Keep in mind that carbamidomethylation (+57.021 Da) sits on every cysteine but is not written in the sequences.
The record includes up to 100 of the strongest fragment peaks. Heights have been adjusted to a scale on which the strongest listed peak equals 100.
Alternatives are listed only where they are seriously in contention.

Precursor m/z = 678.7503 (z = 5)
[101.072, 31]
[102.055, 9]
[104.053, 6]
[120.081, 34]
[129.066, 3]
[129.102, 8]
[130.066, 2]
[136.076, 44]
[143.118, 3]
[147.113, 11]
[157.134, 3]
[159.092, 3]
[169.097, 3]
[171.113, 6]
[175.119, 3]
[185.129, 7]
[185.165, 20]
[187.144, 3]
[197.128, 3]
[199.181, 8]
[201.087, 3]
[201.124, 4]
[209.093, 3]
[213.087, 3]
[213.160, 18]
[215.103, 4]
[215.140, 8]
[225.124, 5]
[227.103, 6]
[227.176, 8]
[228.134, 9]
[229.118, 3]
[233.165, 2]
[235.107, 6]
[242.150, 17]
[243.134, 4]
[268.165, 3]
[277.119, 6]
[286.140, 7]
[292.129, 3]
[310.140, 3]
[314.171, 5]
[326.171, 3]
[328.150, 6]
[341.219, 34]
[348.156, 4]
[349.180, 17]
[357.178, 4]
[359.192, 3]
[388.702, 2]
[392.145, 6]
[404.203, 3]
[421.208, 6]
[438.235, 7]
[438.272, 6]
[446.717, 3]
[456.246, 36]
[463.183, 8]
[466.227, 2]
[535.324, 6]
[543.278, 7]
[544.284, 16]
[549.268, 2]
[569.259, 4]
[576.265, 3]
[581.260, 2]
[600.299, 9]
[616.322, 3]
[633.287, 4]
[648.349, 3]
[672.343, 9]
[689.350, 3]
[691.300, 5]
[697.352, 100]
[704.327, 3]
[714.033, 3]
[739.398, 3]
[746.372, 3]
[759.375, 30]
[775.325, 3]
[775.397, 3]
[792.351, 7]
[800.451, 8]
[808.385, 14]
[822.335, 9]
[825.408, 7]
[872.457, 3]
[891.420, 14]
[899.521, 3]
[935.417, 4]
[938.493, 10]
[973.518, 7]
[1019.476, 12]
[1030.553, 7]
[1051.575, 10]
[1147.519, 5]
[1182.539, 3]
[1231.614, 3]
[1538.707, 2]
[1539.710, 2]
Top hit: VLQPPPEQENVQYAGLDFEAILLQPGSPPDK
How sure: 90%
Modifications: none | Chemical formula: C154H237N37O49 | Calculated mass: 3388.7191 Da | Precursor mass error: -1.2 ppm | Precursor neutral mass: 3388.715 Da
Fragment matches: imm. Q = 101.072, imm. E = 102.055, imm. F = 120.081, internal AG = 129.066, y1-18 = 129.102, imm. Y = 136.076, internal GL-28 = 143.118, y1 = 147.113, internal AI-28 = 157.134, internal GL = 171.113, internal AI = 185.129, a2 = 185.165, internal IL-28 = 199.181, internal EA = 201.087, internal LD-28 = 201.124, internal PE-18 = 209.093, internal PD = 213.087, b2 = 213.160, internal PE = 227.103, internal IL = 227.176, internal VQ = 228.134, internal LD = 229.118, internal YA = 235.107, internal LQ = 242.150, internal FE = 277.119, internal GLD = 286.140, internal QY = 292.129, internal PPD = 310.140, internal EAI = 314.171, b3 = 341.219, internal FEA = 348.156, y7^2 = 349.180, internal AGLD = 357.178, y3 = 359.192, internal DFE = 392.145, y8-18^2 = 404.203, internal PPPE = 421.208, y4-18 = 438.235, b4 = 438.272, y4 = 456.246, internal DFEA = 463.183, b5 = 535.324, y5 = 543.278, internal PPPEQ = 549.268, internal PPEQE = 581.260, y6 = 600.299, y7 = 697.352, y8-17 = 808.385, y8 = 825.408, b8-17 = 872.457, y9 = 938.493, y10 = 1051.575

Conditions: This sample is of Homo sapiens origin. Sample details: material: kidney tissue; method: LC-MS/MS, Q Exactive HF. The digest was prepared with trypsin. MS2 fragmentation method: HCD.